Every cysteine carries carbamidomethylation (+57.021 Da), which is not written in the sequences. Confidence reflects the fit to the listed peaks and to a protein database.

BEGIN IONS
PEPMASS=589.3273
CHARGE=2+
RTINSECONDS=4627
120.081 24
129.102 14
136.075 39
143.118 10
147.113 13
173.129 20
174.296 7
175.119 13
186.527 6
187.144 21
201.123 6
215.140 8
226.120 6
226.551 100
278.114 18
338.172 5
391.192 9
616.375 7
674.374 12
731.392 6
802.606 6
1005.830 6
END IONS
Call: YNLLAIVDEK (fairly confident)
Molecular formula: C54H88N12O17
Monoisotopic mass: 1176.6390 Da
Error: +0.9 ppm
Intensity explained: 30%
Backbone bonds with an ion: 4 of 9
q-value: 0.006
Precursor neutral mass: 1176.640 Da
Order taken from the database: Y1-N2, A5-E9
Assignments:
ion	m/z
y1-H2O	129.102
Imm-Y	136.075
y1	147.113
b2	278.114
b3	391.192
y6	674.374

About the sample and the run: The sample was prepared from Fomitopsis pinicola. Cleavage enzyme: trypsin. The spectra were recorded on Orbitrap Exploris 480.